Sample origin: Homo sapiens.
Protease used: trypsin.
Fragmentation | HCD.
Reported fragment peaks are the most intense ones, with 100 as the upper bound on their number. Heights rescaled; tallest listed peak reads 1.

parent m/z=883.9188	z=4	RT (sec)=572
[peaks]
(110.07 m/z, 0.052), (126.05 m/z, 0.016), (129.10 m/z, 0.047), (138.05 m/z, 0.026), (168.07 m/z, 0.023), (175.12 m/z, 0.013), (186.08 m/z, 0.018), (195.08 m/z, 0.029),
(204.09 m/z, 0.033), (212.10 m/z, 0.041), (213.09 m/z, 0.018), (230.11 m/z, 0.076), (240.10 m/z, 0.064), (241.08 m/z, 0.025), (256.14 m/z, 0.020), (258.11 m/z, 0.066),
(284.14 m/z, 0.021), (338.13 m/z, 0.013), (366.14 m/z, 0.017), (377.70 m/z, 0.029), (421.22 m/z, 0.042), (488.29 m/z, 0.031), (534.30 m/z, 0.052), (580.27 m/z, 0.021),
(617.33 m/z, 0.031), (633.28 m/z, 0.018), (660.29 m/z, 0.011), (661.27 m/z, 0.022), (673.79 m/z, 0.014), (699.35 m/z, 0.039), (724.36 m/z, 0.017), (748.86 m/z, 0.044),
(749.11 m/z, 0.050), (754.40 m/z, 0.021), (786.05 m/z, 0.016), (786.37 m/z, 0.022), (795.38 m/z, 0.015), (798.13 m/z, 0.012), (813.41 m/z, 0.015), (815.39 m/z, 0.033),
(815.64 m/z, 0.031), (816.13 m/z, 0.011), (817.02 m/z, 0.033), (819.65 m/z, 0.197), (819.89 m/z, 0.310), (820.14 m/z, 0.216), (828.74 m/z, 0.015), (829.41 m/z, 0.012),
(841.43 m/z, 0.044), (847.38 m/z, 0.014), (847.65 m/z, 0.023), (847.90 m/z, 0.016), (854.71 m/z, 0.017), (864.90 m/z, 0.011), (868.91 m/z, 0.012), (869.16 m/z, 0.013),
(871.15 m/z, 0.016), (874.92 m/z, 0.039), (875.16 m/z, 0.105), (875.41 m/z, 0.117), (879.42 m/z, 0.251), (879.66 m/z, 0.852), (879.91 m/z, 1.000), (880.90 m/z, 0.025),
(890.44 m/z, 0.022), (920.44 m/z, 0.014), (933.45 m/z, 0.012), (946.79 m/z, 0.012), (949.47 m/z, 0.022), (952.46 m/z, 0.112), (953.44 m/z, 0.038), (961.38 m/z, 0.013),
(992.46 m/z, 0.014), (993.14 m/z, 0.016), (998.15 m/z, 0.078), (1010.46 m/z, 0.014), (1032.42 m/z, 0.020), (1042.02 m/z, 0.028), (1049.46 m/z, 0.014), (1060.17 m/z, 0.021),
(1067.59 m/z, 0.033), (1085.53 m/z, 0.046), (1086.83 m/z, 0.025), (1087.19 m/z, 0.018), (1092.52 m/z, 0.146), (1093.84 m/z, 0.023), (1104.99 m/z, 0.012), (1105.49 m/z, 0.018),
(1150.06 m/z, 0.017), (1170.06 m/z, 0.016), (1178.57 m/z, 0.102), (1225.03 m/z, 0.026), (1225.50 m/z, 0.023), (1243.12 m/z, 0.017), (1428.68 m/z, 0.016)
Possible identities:
  QEPWHGENAKGESGQSTNREQDLLSHEQKGR, probability 0.99
From protein: Semenogelin-1 (SEMG1, P04279) | Organism: Homo sapiens | Order not shown by the fragments: Q1-E2, N8-A9, G14-Q15, S16-D22, Q28-G30
Ion assignments:
ion	m/z
y1	175.12
y4	488.29
y5	617.33
y6	754.40
y6^2	377.70
y7	841.43
y7^2	421.22
y9	1067.59
y9^2	534.30
y16^2	949.47
y18^2	1042.02
y19^2	1085.53
y20^2	1150.06
y21^2	1178.57
y21^3	786.05
y22^3	828.74
y24^3	890.44
y25^3	933.45
y26^3	952.46
y27^3	998.15
y28^3	1060.17
y28^4	795.38
y29^3	1092.52
y29^4	819.65
b2	258.11
b9	1049.46
y21-NH3^2	1170.06
b2-H2O	240.10
b2-NH3	241.08
b3-NH3	338.13
b5-H2O	660.29
b5-NH3	661.27
b8-NH3	961.38
b9-NH3	1032.42
b10-H2O^2	580.27
b12-NH3^2	673.79
b22-NH3^2	1225.03
a2	230.11
p-H2O^4	879.42
p-NH3^4	879.66
int PW-CO	256.14
int PW	284.14
imm H	110.07
y29^4 M+1	819.89
y29^4 M+2	820.14
p-NH3^4 M+1	879.91